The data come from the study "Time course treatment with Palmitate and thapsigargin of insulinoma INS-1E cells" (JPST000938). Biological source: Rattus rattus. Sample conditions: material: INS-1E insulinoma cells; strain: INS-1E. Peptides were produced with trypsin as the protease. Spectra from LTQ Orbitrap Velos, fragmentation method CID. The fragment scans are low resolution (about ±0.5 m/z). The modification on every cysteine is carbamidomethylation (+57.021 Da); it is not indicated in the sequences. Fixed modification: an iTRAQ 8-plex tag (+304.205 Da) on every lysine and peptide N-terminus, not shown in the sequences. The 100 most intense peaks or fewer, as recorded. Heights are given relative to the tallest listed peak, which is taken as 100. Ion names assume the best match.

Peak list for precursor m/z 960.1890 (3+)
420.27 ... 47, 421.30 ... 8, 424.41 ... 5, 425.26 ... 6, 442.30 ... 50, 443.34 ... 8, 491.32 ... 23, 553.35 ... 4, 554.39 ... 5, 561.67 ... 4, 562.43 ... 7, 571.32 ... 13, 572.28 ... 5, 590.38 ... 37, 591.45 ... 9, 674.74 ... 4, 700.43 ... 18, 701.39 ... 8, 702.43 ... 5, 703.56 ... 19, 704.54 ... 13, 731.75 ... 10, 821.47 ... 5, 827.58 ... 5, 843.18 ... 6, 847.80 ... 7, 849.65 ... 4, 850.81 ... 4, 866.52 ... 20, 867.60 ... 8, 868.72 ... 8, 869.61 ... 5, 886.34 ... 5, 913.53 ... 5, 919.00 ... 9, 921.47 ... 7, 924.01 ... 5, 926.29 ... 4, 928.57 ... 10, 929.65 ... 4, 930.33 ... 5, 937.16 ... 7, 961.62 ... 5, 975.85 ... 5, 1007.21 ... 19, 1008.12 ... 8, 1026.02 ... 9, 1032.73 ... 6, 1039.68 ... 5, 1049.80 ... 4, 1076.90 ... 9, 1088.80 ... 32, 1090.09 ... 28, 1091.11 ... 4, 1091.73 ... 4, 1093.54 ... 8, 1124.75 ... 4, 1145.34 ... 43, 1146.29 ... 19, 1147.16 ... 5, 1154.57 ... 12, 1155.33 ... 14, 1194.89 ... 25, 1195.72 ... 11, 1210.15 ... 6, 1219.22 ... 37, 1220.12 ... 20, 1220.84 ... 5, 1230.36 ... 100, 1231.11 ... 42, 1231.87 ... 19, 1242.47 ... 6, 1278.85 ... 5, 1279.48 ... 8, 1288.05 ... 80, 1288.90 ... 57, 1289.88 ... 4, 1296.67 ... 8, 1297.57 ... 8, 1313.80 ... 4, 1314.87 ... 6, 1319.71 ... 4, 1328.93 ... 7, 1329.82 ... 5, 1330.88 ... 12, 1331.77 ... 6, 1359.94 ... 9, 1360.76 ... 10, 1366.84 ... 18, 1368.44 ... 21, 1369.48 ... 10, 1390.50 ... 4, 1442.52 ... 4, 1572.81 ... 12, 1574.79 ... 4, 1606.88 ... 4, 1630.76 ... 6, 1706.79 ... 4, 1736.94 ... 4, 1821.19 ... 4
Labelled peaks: 420.27 b1; 421.30 b1 isotope; 425.26 y4-NH3; 442.30 y4; 443.34 y4 isotope; 491.32 b2; 553.35 y5-H2O; 554.39 y5-NH3; 562.43 a3; 571.32 y5; 590.38 b3; 591.45 b3 isotope; 700.43 y6; 701.39 y6 isotope; 703.56 b4; 731.75 y12^2+; 866.52 b5; 867.60 b5 isotope; 928.57 y8; 929.65 y8 isotope; 1007.21 y17^2+; 1026.02 b15^2+; 1088.80 y18^2+; 1090.09 b16^2+; 1145.34 y19^2+; 1154.57 b17^2+; 1194.89 y20^2+; 1219.22 b18^2+; 1230.36 y21^2+; 1572.81 y13-H2O
Candidate sequences: {"DAVIYPILVEFTREVEEEPGLR": 0.99}
PTMs: only the fixed ones
Elemental formula: C124[13C]7H208N31[15N]O40
Precursor error: +0.7 ppm
Intensity explained: 49%
Bond coverage: 11 of 21
From protein: Hypoxia up-regulated protein 1 (Hyou1, Q63617)
Observed mass: 2877.545 Da